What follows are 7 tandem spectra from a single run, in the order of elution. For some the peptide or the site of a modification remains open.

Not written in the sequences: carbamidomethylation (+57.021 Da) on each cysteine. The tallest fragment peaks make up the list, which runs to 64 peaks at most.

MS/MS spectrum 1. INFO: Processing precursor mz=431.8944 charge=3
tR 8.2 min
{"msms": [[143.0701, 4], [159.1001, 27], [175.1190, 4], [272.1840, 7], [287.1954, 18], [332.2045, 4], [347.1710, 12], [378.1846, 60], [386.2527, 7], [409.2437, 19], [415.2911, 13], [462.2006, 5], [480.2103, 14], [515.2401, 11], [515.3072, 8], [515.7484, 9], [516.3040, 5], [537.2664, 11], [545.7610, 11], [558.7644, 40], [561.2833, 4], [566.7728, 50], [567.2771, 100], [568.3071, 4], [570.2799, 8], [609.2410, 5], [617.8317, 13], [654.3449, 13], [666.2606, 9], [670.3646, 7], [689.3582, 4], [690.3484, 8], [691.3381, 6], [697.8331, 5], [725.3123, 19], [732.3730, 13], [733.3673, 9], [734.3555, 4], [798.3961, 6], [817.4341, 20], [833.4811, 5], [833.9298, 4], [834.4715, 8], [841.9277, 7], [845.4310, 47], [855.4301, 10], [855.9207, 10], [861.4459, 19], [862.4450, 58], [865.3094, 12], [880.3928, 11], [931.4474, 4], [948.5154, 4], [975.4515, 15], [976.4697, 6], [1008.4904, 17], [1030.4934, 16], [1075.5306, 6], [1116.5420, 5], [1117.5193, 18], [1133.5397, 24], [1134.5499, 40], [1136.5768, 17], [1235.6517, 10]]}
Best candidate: TPMDM[+15.9949]GTIKKR
Confidence: probable
Fragment matches: 159.1001 = z1+; 175.1190 = y1+; 287.1954 = z2+; 347.1710 = c3+; 415.2911 = z3+; 462.2006 = c4+; 609.2410 = c5+; 666.2606 = c6+; 833.4811 = z7+; 880.3928 = c8+; 948.5154 = z8+; 1008.4904 = c9+; 1136.5768 = c10+

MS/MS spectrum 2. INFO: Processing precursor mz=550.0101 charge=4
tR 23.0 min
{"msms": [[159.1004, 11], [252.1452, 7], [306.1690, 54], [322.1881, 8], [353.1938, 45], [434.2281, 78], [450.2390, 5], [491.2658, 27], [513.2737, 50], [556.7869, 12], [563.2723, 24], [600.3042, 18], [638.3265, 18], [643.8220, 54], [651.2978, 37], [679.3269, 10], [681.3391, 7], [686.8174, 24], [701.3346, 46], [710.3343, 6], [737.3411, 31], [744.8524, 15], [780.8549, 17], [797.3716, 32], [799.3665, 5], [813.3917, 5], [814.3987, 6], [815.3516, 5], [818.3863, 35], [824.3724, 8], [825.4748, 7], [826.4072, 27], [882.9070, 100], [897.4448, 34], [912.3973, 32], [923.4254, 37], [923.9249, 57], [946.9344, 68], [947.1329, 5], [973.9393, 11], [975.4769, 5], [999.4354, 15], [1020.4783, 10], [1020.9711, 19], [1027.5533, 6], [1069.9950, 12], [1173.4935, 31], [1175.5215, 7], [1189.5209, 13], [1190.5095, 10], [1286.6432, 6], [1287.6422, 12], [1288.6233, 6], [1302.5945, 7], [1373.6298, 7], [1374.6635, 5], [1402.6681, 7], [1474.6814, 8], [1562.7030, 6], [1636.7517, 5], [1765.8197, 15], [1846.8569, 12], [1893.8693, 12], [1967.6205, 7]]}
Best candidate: HPTTPSSTAKSSSDSFEQFR
Confidence: confident
Fragment matches: 159.1004 = z1+; 252.1452 = c2+; 306.1690 = z2+; 322.1881 = y2+; 353.1938 = c3+; 434.2281 = z3+; 513.2737 = c10++; 556.7869 = c11++; 563.2723 = z4+; 600.3042 = c12++; 638.3265 = c6+; 643.8220 = c13++; 651.2978 = z11++; 686.8174 = z12++; 701.3346 = c14++; 710.3343 = z5+; 737.3411 = z13++; 744.8524 = c15++; 780.8549 = z14++; 797.3716 = z6+; 813.3917 = y6+; 818.3863 = c16++; 824.3724 = z15++; 826.4072 = c8+; 882.9070 = c17++; 897.4448 = c9+; 912.3973 = z7+; 923.4254 = z17++; 923.9249 = z17++ M+1; 946.9344 = c18++; 973.9393 = z18++; 999.4354 = z8+; 1020.4783 = c19++; 1020.9711 = c19++ M+1; 1173.4935 = z10+; 1189.5209 = y10+; 1286.6432 = c13+; 1302.5945 = z11+H+; 1373.6298 = z12+H+; 1474.6814 = z13+H+; 1846.8569 = z17+H+

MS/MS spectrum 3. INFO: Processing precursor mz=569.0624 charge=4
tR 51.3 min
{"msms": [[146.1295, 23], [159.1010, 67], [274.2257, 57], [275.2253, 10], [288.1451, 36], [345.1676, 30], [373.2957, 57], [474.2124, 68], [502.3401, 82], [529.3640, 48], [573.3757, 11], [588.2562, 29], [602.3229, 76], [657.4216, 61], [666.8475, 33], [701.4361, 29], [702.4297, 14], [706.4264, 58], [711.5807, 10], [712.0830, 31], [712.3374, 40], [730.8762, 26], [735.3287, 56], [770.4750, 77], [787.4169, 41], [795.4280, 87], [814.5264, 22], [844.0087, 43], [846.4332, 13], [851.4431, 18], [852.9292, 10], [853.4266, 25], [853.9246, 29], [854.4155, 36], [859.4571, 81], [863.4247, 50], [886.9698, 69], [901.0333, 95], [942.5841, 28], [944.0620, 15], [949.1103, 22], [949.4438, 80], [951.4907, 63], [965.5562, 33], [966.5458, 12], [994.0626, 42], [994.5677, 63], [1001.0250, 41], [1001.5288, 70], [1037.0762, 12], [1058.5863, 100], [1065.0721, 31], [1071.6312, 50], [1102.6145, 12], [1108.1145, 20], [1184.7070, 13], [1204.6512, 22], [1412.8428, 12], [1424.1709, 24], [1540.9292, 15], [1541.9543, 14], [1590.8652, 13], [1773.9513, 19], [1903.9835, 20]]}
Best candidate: KKVEAQLQELQVKFNEGER
Confidence: confident
Fragment matches: 146.1295 = c1+; 159.1010 = z1+; 274.2257 = c2+; 288.1451 = z2+; 345.1676 = z3+; 373.2957 = c3+; 474.2124 = z4+; 502.3401 = c4+; 573.3757 = c5+; 588.2562 = z5+; 602.3229 = z10++; 666.8475 = z11++; 701.4361 = c6+; 706.4264 = c12++; 730.8762 = z12++; 735.3287 = z6+; 770.4750 = c13++; 787.4169 = z13++; 814.5264 = c7+; 844.0087 = c14++; 851.4431 = z14++; 863.4247 = z7+; 886.9698 = z15++; 901.0333 = c15++; 942.5841 = c8+; 951.4907 = z16++; 965.5562 = c16++; 994.0626 = c17++; 994.5677 = c17++ M+1; 1001.0250 = z17++; 1001.5288 = z17++ M+1; 1058.5863 = c18++; 1065.0721 = z18++; 1071.6312 = c9+; 1184.7070 = c10+; 1204.6512 = z10+H+

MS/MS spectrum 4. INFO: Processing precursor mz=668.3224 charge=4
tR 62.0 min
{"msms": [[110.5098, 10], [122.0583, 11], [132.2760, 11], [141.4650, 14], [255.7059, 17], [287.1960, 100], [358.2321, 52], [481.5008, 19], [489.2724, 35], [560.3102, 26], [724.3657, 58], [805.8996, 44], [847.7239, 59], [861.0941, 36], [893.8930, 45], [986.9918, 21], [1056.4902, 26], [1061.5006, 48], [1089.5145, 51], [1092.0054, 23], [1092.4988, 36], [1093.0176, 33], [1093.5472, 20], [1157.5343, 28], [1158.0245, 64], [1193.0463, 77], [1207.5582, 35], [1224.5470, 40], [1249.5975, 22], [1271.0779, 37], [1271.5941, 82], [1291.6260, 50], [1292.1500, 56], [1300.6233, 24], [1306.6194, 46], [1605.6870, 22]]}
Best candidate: LMFSNCYKYNPPDHEVVAMARK
Confidence: probable
Fragment matches: 287.1960 = z2+; 358.2321 = z3+; 489.2724 = z4+; 560.3102 = z5+; 724.3657 = z13++; 805.8996 = z14++; 847.7239 = c21+++; 1056.4902 = c17++; 1061.5006 = c8+; 1092.0054 = c18++; 1092.4988 = c18++ M+1; 1157.5343 = c19++; 1193.0463 = c20++; 1224.5470 = c9+; 1271.0779 = c21++

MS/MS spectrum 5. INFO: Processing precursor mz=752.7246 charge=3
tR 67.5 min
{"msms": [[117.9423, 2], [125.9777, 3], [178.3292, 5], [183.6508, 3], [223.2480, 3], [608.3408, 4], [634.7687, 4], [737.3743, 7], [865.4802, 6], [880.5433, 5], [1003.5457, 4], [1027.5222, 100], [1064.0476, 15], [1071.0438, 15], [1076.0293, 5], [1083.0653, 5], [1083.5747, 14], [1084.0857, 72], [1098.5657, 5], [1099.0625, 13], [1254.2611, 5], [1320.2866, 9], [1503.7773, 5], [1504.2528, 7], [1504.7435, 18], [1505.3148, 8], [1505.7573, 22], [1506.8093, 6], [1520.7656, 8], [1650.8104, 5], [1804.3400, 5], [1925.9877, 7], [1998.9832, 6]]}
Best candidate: VSEQLKCCSGILKEMFAKK
Confidence: probable
Fragment matches: 608.3408 = z5+; 737.3743 = z6+; 865.4802 = z7+; 1027.5222 = z17++; 1064.0476 = c18++; 1071.0438 = z18++; 1520.7656 = c13+; 1998.9832 = c17+

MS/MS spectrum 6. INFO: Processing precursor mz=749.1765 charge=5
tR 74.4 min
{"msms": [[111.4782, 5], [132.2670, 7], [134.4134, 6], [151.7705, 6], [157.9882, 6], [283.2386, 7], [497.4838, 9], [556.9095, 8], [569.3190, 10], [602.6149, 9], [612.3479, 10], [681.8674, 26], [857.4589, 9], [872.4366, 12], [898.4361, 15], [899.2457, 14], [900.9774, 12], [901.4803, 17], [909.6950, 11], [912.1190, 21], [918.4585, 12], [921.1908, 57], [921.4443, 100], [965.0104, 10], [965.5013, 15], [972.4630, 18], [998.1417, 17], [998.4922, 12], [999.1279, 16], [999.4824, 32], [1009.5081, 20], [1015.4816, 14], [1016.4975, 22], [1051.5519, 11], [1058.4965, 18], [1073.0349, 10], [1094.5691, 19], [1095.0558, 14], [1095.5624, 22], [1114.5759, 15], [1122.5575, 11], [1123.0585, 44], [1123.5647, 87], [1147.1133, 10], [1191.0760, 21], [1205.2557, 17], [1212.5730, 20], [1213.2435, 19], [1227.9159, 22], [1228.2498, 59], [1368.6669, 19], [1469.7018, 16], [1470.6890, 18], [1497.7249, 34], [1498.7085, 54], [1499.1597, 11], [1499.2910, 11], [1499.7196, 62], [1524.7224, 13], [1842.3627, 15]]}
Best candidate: EAPSPLM[+15.9949]IHSPQMSQFQSLTHQSPPQQNVQPKK
Confidence: likely
Other contenders: EAPSPLMIHSPQM[+15.9949]SQFQSLTHQSPPQQNVQPKK - unlikely
Fragment matches, assuming the first: 681.8674 = z12++; 857.4589 = z15++; 898.4361 = c24+++; 900.9774 = z16++; 901.4803 = z16++ M+1; 912.1190 = z24+++; 965.0104 = z17++; 1009.5081 = c9+; 1015.4816 = c18++; 1114.5759 = z29+++; 1122.5575 = c20++; 1191.0760 = c21++

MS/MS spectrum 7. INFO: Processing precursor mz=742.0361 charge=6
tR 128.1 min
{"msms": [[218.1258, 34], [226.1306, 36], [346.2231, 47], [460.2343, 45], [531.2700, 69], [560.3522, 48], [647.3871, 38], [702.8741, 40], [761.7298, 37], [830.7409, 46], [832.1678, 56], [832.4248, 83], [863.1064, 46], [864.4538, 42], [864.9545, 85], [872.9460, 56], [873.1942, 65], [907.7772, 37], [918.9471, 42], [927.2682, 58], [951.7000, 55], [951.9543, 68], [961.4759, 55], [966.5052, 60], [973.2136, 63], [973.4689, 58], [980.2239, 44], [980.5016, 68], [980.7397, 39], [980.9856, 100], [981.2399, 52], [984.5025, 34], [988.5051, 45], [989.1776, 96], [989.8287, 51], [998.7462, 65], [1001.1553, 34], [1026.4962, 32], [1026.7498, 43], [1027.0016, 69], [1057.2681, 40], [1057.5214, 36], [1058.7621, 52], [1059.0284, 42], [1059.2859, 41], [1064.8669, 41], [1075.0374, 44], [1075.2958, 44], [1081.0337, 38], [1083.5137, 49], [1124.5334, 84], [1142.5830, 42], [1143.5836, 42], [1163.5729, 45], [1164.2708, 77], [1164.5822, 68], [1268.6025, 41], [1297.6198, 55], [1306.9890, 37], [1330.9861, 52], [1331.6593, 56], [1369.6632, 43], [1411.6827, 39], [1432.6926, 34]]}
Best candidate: HAAYAWPFYKPVDVEALGLHDYCDIIKHPMDMSTIKSK
Confidence: probable
Fragment matches: 218.1258 = z2+; 226.1306 = c2+; 346.2231 = z3+; 460.2343 = c4+; 531.2700 = c5+; 560.3522 = z5+; 647.3871 = z6+; 761.7298 = c20+++; 864.4538 = z15++; 864.9545 = z15++ M+1; 907.7772 = c23+++; 961.4759 = c8+; 988.5051 = c17++; 1083.5137 = z18++; 1124.5334 = c9+

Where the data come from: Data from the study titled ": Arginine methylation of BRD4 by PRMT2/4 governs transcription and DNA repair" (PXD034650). Sample source (organism): Homo sapiens. Protein digestion was performed with trypsin. Fragmentation: ETD; instrument: Orbitrap Fusion Lumos.